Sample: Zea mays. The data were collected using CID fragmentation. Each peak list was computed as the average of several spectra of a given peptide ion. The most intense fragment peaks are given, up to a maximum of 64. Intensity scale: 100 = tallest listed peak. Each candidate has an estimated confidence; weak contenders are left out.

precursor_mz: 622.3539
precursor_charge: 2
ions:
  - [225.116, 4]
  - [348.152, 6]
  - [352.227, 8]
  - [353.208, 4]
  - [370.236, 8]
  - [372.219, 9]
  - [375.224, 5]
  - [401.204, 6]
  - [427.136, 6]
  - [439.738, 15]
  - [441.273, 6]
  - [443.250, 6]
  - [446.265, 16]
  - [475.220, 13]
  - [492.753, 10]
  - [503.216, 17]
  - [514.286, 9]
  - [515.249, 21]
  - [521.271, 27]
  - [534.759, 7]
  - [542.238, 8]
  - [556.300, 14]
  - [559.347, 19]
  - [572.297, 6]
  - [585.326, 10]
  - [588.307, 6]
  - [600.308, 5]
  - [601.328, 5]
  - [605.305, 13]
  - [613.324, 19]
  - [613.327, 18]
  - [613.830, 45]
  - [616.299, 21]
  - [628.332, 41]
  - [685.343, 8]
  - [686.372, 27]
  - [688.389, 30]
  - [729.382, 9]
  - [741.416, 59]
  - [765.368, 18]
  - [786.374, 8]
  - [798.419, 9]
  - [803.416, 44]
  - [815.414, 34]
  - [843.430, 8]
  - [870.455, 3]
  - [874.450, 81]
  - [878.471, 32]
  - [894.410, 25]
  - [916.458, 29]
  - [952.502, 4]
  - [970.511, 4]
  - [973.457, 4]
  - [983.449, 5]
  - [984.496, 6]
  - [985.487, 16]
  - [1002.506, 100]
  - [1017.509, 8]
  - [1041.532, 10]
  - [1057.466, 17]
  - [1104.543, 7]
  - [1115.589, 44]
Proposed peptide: KLQADELATVR 0.99
Modified residues: none | Molecular formula: C53H94N16O18 | Bond coverage: 9 of 10 | Residues whose order the peaks leave open: V10-R11
Explained peaks: y9 = 1002.506 | y8 = 874.450 | precursor-17(2+) = 613.830 | y10 = 1115.589 | y7 = 803.416 | y6 = 688.389 | y5 = 559.347 | y9-17 = 985.487 | y4 = 446.265 | b5 = 556.300 | y9-18(2+) = 492.753 | b7 = 798.419 | b3-18 = 352.227 | b3 = 370.236 | b6 = 685.343 | y9-18 = 984.496 | b4 = 441.273 | y3 = 375.224 | b9 = 970.511 | b3-17 = 353.208 | b9-18 = 952.502